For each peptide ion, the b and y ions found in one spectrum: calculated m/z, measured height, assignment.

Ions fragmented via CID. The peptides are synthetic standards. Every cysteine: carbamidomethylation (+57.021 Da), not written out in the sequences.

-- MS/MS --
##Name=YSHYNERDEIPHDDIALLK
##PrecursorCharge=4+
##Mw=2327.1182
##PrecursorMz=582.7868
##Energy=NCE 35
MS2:
222.663 (5) y4++
251.103 (5) b2
260.197 (3) y2
388.162 (4) b3
421.903 (3) y11+++
444.318 (3) y4
462.761 (6) y8++
475.709 (1) b7++
511.287 (16) y9++
512.279 (8) y13+++
514.564 (15) b12+++
533.223 (5) b8++
551.225 (2) b4
552.906 (16) b13+++
555.293 (2) y14+++
557.402 (7) y5
567.830 (8) y10++
591.248 (15) b14+++
593.307 (5) y15+++
597.744 (13) b9++
628.943 (10) b15+++
632.351 (4) y11++
647.662 (38) y16+++
652.622 (38) b16+++
654.286 (22) b10++
672.429 (9) y6
689.864 (9) y12++
693.348 (100) y17+++
702.813 (12) b11++
722.359 (43) y18+++
771.342 (1) b12++
787.456 (26) y7
794.310 (1) b6
886.369 (3) b14++
889.458 (2) y15++
924.515 (4) y8
942.911 (3) b15++
970.989 (2) y16++
978.430 (26) b16++
1021.568 (5) y9
1034.972 (17) b17++
1307.565 (2) b10

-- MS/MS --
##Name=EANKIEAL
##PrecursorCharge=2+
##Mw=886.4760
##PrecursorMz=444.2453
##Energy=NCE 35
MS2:
132.102 (35) y1
201.087 (13) b2
203.139 (100) y2
278.658 (17) b5++
287.184 (4) y5++
315.130 (17) b3
332.182 (35) y3
343.179 (9) b6++
344.205 (17) y6++
378.698 (43) b7++
379.724 (4) y7++
556.309 (9) b5
573.361 (61) y5
685.352 (26) b6
687.404 (17) y6
756.389 (43) b7

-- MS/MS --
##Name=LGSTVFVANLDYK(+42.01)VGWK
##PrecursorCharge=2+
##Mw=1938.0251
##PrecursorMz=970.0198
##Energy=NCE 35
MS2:
333.192 (3) y2
359.193 (1) b4
390.214 (26) y3
458.261 (8) b5
489.282 (16) y4
605.329 (5) b6
618.325 (1) y10++
659.388 (17) y5
667.859 (16) y11++
704.398 (5) b7
741.393 (2) y12++
775.435 (7) b8
790.927 (2) y13++
803.927 (3) b15++
822.451 (26) y6
841.451 (4) y14++
889.478 (4) b9
896.967 (6) b16++
913.478 (2) y16++
937.478 (73) y7
1002.562 (16) b10
1050.562 (21) y8
1117.589 (13) b11
1164.605 (64) y9
1235.642 (100) y10
1280.652 (5) b12
1334.710 (43) y11
1450.758 (9) b13
1481.779 (66) y12
1549.826 (19) b14
1580.847 (6) y13
1606.848 (7) b15
1792.927 (5) b16

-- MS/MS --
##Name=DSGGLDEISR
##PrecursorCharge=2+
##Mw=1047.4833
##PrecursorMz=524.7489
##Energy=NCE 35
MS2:
175.119 (9) y1
203.066 (11) b2
260.088 (1) b3
262.151 (25) y2
317.109 (13) b4
366.698 (2) y6++
375.235 (18) y3
395.209 (3) y7++
423.719 (21) y8++
430.193 (41) b5
467.235 (6) y9++
504.278 (19) y4
545.220 (7) b6
619.305 (100) y5
674.263 (8) b7
732.389 (20) y6
787.347 (17) b8
789.410 (18) y7
846.432 (48) y8
874.379 (6) b9

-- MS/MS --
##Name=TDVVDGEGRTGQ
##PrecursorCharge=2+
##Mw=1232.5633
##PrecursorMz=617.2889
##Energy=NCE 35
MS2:
204.098 (5) y2
217.082 (7) b2
305.146 (16) y3
316.150 (41) b3
415.219 (26) b4
459.717 (3) y9++
461.247 (12) y4
509.252 (30) y10++
518.268 (64) y5
530.246 (34) b5
544.254 (4) b11++
566.765 (2) y11++
587.267 (7) b6
647.311 (15) y6
704.332 (56) y7
716.310 (25) b7
773.331 (5) b8
819.359 (100) y8
918.428 (52) y9
929.432 (45) b9
1017.496 (10) y10
1030.480 (15) b10
1087.501 (17) b11

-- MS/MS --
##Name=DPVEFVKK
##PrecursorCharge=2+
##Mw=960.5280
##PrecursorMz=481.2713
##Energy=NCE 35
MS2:
147.113 (2) y1
213.087 (1) b2
275.208 (1) y2
312.155 (3) b3
375.231 (5) y6++
423.758 (100) y7++
441.198 (3) b4
521.345 (5) y4
588.266 (2) b5
650.387 (10) y5
687.335 (4) b6
749.456 (4) y6
815.430 (1) b7

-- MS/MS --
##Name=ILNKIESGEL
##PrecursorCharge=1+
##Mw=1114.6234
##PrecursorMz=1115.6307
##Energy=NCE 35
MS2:
341.218 (2) b3
469.313 (12) b4
582.397 (35) b5
647.325 (3) y6
711.440 (33) b6
775.420 (9) y7
798.472 (26) b7
855.493 (21) b8
889.463 (20) y8
984.536 (100) b9
1002.547 (9) y9

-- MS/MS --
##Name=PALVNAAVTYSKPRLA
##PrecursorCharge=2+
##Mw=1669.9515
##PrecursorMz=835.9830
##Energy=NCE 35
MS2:
282.181 (9) b3
359.240 (3) y3
381.250 (7) b4
456.293 (40) y4
468.269 (2) y8++
495.293 (5) b5
553.322 (4) y10++
566.330 (8) b6
584.388 (13) y5
588.840 (5) y11++
608.340 (2) b12++
637.367 (11) b7
645.862 (11) y12++
656.867 (10) b13++
671.420 (28) y6
695.396 (17) y13++
734.917 (34) b14++
736.435 (22) b8
751.938 (18) y14++
787.457 (20) y15++
791.459 (100) b15++
935.531 (64) y8
1000.546 (10) b10
1034.599 (37) y9
1087.578 (8) b11
1105.636 (40) y10
1176.674 (20) y11
1215.673 (16) b12
1290.716 (36) y12
1312.726 (2) b13
1389.785 (8) y13
1468.827 (3) b14
1502.869 (1) y14
1573.906 (2) y15

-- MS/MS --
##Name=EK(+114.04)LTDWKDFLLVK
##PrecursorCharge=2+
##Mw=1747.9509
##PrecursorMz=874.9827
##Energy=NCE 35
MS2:
246.181 (2) y2
359.265 (14) y3
372.188 (16) b2
431.773 (4) y7++
444.217 (3) b6++
472.349 (12) y4
485.272 (18) b3
508.264 (3) b7++
524.813 (4) y8++
582.327 (10) y9++
586.320 (9) b4
619.418 (74) y5
632.850 (6) y10++
639.312 (6) b9++
689.392 (12) y11++
695.854 (11) b10++
701.346 (37) b5
734.445 (40) y6
752.396 (29) b11++
801.930 (50) b12++
810.461 (48) y12++
862.540 (26) y7
887.426 (11) b6
1015.521 (10) b7
1048.619 (100) y8
1130.548 (30) b8
1163.646 (28) y9
1264.694 (52) y10
1277.616 (4) b9
1377.778 (41) y11
1390.700 (12) b10
1503.784 (19) b11
1602.853 (7) b12

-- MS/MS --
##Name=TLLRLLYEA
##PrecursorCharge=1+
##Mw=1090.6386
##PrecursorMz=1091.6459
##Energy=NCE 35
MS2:
328.223 (2) b3
484.324 (18) b4
597.408 (4) b5
608.329 (2) y5
710.492 (7) b6
764.430 (6) y6
873.556 (15) b7
877.514 (6) y7
990.598 (3) y8
1002.598 (100) b8

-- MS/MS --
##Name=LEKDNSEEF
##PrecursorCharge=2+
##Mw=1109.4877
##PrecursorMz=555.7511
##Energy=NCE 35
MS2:
166.086 (17) y1
243.134 (24) b2
243.632 (3) b4++
295.129 (11) y2
371.229 (5) b3
408.690 (10) b7++
424.171 (5) y3
473.212 (100) b8++
486.256 (9) b4
499.209 (3) y8++
511.203 (20) y4
600.299 (13) b5
625.246 (6) y5
687.331 (10) b6
740.273 (7) y6
816.373 (51) b7
868.368 (74) y7
945.416 (82) b8
997.411 (6) y8